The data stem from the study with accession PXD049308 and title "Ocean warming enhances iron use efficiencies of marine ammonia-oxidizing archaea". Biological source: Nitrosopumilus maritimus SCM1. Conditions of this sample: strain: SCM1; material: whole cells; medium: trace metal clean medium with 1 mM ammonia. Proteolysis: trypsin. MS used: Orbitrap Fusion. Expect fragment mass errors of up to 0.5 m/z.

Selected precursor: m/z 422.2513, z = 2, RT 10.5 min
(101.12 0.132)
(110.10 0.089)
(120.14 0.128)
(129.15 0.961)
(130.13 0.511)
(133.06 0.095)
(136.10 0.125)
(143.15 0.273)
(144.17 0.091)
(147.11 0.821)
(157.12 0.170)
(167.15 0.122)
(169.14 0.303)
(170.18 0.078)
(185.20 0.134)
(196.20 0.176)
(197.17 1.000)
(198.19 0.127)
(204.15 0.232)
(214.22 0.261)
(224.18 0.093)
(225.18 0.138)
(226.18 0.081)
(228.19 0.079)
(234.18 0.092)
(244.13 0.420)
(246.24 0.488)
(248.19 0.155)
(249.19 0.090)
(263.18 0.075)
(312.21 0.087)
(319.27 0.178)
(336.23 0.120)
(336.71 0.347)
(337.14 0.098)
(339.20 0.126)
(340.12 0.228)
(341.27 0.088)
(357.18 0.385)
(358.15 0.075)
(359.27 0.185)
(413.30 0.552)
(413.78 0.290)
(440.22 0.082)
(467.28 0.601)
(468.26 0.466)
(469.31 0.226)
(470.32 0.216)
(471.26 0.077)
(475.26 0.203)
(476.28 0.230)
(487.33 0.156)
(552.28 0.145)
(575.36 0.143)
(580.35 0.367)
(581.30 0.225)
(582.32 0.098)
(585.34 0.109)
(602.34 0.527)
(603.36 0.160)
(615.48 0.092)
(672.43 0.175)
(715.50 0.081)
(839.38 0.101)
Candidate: QIDQIVK - 99%
Modified residues: none; Theoretical neutral mass: 842.4862 Da; Explained intensity: 46%; Bond coverage: 6 of 6; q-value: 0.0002; Source protein: Acetolactate synthase small subunit (Nmar_1071, A9A4I9)
Ions assigned:
(101.12 0.132) (a1)
(110.10 0.089) (unassigned)
(120.14 0.128) (unassigned)
(129.15 0.961) (y1-H2O)
(130.13 0.511) (unassigned)
(133.06 0.095) (unassigned)
(136.10 0.125) (unassigned)
(143.15 0.273) (unassigned)
(144.17 0.091) (unassigned)
(147.11 0.821) (y1)
(157.12 0.170) (unassigned)
(167.15 0.122) (unassigned)
(169.14 0.303) (unassigned)
(170.18 0.078) (unassigned)
(185.20 0.134) (unassigned)
(196.20 0.176) (unassigned)
(197.17 1.000) (unassigned)
(198.19 0.127) (unassigned)
(204.15 0.232) (unassigned)
(214.22 0.261) (a2)
(224.18 0.093) (b2-H2O)
(225.18 0.138) (b2-NH3)
(226.18 0.081) (unassigned)
(228.19 0.079) (y2-H2O)
(234.18 0.092) (unassigned)
(244.13 0.420) (y4²⁺)
(246.24 0.488) (y2)
(248.19 0.155) (unassigned)
(249.19 0.090) (unassigned)
(263.18 0.075) (unassigned)
(312.21 0.087) (unassigned)
(319.27 0.178) (unassigned)
(336.23 0.120) (unassigned)
(336.71 0.347) (unassigned)
(337.14 0.098) (unassigned)
(339.20 0.126) (b3-H2O)
(340.12 0.228) (b3-NH3)
(341.27 0.088) (unassigned)
(357.18 0.385) (b3)
(358.15 0.075) (unassigned)
(359.27 0.185) (y3)
(413.30 0.552) (parent-H2O²⁺)
(413.78 0.290) (unassigned)
(440.22 0.082) (unassigned)
(467.28 0.601) (b4-H2O)
(468.26 0.466) (unassigned)
(469.31 0.226) (unassigned)
(470.32 0.216) (unassigned)
(471.26 0.077) (unassigned)
(475.26 0.203) (unassigned)
(476.28 0.230) (unassigned)
(487.33 0.156) (y4)
(552.28 0.145) (unassigned)
(575.36 0.143) (unassigned)
(580.35 0.367) (b5-H2O)
(581.30 0.225) (unassigned)
(582.32 0.098) (unassigned)
(585.34 0.109) (y5-NH3)
(602.34 0.527) (y5)
(603.36 0.160) (y5+i)
(615.48 0.092) (unassigned)
(672.43 0.175) (unassigned)
(715.50 0.081) (y6)
(839.38 0.101) (unassigned)